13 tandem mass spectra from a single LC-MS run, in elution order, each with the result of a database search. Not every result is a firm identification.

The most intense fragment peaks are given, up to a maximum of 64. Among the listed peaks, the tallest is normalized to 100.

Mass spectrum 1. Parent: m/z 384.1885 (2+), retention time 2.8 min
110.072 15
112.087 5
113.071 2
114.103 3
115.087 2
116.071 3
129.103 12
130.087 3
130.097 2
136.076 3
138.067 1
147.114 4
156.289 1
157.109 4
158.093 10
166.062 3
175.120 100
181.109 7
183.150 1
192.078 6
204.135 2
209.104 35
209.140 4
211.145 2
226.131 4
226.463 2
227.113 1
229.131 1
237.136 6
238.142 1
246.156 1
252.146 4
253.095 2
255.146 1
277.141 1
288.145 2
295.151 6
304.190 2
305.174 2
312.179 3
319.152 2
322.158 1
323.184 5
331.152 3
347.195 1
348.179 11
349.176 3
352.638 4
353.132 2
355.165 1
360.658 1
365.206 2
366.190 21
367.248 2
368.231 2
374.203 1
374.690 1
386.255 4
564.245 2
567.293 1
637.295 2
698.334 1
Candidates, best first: unassigned
Measured neutral mass: 766.362 Da

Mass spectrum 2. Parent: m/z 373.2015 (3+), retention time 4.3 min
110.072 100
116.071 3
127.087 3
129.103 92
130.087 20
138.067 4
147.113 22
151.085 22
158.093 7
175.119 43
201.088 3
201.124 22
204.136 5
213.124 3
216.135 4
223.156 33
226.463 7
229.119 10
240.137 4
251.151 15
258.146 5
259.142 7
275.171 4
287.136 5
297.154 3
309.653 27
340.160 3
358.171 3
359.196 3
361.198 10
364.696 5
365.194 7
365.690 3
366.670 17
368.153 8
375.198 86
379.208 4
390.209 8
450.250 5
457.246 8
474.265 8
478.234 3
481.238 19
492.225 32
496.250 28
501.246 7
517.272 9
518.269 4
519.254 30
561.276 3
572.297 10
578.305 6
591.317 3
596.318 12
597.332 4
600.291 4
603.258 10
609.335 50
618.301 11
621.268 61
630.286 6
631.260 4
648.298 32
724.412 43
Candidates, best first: unknown
Measured neutral mass: 1116.583 Da

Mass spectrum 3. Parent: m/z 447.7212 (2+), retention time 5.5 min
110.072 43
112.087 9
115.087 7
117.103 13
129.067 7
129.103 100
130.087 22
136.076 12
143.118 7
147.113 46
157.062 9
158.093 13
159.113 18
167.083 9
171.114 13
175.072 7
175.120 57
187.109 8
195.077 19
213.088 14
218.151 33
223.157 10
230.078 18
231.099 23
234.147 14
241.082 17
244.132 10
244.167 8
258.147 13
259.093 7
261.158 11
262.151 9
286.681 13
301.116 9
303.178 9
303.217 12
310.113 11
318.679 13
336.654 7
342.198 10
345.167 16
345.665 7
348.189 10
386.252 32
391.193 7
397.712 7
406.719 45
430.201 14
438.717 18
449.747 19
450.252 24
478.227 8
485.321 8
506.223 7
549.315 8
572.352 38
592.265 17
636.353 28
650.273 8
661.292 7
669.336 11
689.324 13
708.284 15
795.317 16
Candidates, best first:
* EESVM(+15.99)KR, likely
Measured neutral mass: 893.428 Da
Fragment matches: 175.120 y1+, 572.352 y5-CH4SO+, 386.252 y3-CH4SO+, 636.353 y5+, 450.252 y3+, 231.099 a2+, 438.717 precursor-H2O++, 241.082 b2-H2O+, 318.679 y5++, 286.681 y5-CH4SO++, 158.093 y1-NH3+, 303.217 y2+, 112.087 Imm-R-NH3, 485.321 y4-CH4SO+, 549.315 y4+, 259.093 b2+

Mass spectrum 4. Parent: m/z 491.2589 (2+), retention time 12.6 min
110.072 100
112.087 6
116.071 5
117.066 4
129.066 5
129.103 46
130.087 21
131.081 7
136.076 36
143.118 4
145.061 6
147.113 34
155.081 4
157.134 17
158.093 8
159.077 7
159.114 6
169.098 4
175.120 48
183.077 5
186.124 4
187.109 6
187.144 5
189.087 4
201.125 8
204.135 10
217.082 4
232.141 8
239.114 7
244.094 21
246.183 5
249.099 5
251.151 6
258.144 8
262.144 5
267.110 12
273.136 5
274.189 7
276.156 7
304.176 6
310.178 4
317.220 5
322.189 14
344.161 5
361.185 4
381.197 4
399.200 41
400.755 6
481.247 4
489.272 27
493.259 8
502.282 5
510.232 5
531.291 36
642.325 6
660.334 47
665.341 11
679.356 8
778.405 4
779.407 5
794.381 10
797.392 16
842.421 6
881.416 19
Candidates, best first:
* ALHEGLADR, probable
PTMs: none | Calculated mass: 980.5039 Da | Measured neutral mass: 980.503 Da
Fragment matches: 110.072 Imm-H, 175.120 y1+, 660.334 y6+, 399.200 y7++, 531.291 y5+, 157.134 a2+, 797.392 y7+, 322.189 b3+, 267.110 int HE, 158.093 y1-NH3+, 239.114 int HE-CO, 112.087 Imm-R-NH3, 251.151 int LH, 304.176 b3-H2O+, 642.325 y6-H2O+, 249.099 int HE-H2O, 344.161 y3-NH3+, 361.185 y3+

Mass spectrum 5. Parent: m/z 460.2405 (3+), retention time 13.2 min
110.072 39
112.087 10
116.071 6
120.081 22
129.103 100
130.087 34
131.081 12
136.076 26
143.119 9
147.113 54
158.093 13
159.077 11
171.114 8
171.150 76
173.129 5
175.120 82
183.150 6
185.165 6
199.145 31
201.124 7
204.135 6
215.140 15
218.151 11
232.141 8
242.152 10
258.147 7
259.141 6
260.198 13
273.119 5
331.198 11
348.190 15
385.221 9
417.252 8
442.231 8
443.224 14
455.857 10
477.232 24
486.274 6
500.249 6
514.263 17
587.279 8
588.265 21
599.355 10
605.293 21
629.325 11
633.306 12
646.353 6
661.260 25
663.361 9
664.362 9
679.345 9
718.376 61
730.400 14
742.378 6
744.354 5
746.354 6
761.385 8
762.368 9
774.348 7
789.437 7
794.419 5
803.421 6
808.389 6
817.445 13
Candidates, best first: no confident match
Measured neutral mass: 1377.700 Da
Several fragments fit a peptide of similar m/z: VVLQEGSGK, charge 2, m/z 458.76; its peaks: 147.113 y1+, 199.145 b2+, 204.135 y2+, 348.190 y4+, 477.232 y5+, 605.293 y6+, 718.376 y7+, 817.445 y8+

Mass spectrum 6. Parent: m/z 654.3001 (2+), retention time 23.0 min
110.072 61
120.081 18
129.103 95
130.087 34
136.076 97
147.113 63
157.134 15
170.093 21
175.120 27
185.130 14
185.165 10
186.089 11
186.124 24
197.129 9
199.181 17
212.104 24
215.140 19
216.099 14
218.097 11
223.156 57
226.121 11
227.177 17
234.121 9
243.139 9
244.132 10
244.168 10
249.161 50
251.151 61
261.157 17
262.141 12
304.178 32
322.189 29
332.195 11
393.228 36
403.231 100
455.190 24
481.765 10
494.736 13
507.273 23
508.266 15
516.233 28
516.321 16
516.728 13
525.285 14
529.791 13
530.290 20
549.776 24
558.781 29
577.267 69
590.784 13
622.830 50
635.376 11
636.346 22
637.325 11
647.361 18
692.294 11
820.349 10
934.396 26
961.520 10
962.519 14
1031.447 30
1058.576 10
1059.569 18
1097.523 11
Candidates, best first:
* LYPNQDPSMDK, confident
PTMs: none | Calculated mass: 1306.5864 Da | Measured neutral mass: 1306.586 Da
Fragment matches: 136.076 Imm-Y, 129.103 y1-H2O+, 577.267 y5+, 147.113 y1+, 249.161 a2+, 130.087 y1-NH3+, 1031.447 y9+, 516.233 y9++, 934.396 y8+, 455.190 int PNQD, 262.141 y2+, 692.294 y6+, 820.349 y7+, 244.132 y2-H2O+

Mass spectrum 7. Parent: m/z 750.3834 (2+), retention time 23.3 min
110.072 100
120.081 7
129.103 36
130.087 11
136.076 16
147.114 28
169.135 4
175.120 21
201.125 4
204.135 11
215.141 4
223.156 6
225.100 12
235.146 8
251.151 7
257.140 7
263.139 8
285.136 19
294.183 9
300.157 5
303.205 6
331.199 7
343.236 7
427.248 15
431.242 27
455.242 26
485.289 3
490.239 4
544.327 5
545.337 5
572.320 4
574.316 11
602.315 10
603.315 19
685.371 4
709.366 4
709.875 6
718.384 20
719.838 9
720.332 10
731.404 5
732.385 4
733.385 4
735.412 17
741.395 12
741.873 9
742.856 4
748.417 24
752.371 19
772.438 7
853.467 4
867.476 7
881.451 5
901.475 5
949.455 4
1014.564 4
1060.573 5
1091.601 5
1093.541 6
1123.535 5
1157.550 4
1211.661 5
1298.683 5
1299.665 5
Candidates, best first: not identified
Measured neutral mass: 1498.752 Da

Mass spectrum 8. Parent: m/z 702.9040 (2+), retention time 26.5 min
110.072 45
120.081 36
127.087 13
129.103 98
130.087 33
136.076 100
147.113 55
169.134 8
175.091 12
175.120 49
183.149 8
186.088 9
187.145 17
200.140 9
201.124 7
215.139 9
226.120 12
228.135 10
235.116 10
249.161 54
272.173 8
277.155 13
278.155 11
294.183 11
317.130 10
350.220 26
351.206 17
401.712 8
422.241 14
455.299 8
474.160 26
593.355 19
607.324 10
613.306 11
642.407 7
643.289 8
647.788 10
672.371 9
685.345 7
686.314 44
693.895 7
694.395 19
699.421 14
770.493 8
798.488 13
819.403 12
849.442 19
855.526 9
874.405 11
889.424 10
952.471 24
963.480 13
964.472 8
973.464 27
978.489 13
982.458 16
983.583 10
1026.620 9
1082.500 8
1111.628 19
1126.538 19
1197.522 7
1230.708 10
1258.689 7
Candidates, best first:
* RVTTLAGVGQAGFK, probable
PTMs: none | Calculated mass: 1403.7885 Da | Measured neutral mass: 1403.793 Da
Fragment matches: 129.103 y1-H2O+, 147.113 y1+, 120.081 Imm-F, 130.087 y1-NH3+, 694.395 precursor-NH3++, 1111.628 b12+, 351.206 y3+, 699.421 b7+, 422.241 y4+, 798.488 b8+, 277.155 y2-NH3+, 294.183 y2+, 607.324 y6+, 1230.708 a13+, 228.135 int AGV, 770.493 a8+, 693.895 precursor-H2O++, 1258.689 b13+

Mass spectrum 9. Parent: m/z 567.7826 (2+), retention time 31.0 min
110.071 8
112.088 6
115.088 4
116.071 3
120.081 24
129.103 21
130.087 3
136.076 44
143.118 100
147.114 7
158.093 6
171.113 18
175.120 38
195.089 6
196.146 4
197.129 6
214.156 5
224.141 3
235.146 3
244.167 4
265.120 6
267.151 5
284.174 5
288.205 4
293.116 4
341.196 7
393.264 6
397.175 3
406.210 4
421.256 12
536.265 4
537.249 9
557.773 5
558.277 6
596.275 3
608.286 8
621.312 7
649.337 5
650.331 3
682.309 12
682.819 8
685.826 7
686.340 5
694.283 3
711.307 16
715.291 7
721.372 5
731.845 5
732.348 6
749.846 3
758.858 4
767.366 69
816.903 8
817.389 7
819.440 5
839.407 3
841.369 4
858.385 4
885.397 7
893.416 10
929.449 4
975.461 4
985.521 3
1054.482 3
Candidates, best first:
* QLGDLAMSSGR, probable
PTMs: none | Calculated mass: 1133.5499 Da | Measured neutral mass: 1133.551 Da
Fragment matches: 175.120 y1+, 893.416 y9+, 537.249 y5+, 608.286 y6+, 158.093 y1-NH3+, 112.088 Imm-R-NH3, 721.372 y7+, 214.156 a2+, 406.210 y4+, 397.175 b4-NH3+, 224.141 b2-H2O+

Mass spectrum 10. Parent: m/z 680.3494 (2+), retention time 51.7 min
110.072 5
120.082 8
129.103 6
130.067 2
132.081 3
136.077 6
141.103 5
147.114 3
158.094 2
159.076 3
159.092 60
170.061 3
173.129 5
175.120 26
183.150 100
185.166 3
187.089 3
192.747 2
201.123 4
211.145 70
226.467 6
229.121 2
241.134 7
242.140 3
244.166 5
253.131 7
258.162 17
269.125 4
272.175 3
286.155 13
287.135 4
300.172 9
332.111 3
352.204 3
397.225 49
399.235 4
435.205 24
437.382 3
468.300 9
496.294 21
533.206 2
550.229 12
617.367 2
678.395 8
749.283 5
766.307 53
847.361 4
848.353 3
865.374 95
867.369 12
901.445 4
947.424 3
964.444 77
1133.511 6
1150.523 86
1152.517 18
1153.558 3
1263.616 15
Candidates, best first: none found
Measured neutral mass: 1358.684 Da

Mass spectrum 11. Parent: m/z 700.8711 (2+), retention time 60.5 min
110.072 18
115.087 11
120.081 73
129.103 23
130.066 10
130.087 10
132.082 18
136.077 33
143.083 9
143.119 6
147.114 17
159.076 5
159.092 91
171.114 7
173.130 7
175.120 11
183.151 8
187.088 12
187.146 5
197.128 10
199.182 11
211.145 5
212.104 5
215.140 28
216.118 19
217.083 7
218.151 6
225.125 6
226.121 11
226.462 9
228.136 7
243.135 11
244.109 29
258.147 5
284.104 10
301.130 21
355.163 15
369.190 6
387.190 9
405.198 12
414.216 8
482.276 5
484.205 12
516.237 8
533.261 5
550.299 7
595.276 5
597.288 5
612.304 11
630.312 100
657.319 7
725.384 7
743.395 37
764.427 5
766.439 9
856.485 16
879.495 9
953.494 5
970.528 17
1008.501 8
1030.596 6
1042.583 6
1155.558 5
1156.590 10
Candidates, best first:
* AASEYLYEILTK, possible
Measured neutral mass: 1399.728 Da
Fragment matches: 136.077 Imm-Y, 129.103 y1-H2O+, 147.114 y1+, 115.087 a2+, 130.087 y1-NH3+, 766.439 y6+, 143.083 b2+, 1042.583 y8+, 212.104 b3-H2O+
Likely also present: GWWNILPQEEK, charge 2, m/z 700.36; its peaks: 244.109 b2+, 405.198 y3+, 630.312 y5+, 657.319 b5+, 743.395 y6+

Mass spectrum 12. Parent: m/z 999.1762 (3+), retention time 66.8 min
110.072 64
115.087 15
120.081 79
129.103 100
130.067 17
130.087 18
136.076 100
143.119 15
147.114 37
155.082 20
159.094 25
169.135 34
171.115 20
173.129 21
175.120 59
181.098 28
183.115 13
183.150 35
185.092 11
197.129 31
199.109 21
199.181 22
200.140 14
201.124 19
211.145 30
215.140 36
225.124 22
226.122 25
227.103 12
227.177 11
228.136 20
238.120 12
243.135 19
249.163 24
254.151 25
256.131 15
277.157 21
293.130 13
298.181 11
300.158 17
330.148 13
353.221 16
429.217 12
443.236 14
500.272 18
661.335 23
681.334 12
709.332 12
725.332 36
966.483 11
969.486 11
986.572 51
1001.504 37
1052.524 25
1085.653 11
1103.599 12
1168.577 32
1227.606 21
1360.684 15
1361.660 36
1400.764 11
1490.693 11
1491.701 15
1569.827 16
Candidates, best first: unassigned
Measured neutral mass: 2994.507 Da

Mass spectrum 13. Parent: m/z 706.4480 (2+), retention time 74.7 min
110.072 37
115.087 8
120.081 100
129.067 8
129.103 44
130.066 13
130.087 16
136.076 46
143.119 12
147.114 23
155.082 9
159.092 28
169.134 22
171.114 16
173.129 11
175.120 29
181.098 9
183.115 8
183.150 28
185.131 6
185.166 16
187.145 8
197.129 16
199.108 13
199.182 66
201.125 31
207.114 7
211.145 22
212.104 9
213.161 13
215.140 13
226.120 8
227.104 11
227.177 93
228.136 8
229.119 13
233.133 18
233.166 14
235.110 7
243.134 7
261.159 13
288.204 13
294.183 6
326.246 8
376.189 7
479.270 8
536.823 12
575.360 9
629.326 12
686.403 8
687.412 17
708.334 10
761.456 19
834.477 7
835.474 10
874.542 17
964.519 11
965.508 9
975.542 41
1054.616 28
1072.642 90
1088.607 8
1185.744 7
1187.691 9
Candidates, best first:
* ILIPTLSVLSLSR, probable
PTMs: none | Calculated mass: 1410.8810 Da | Measured neutral mass: 1410.881 Da
Fragment matches: 227.177 b2+, 1072.642 y10+, 199.182 a2+, 175.120 y1+, 761.456 y7+, 874.542 y8+, 536.823 y10++, 575.360 y5+

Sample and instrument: Protein cleavage by trypsin. MS/MS fragmentation: HCD.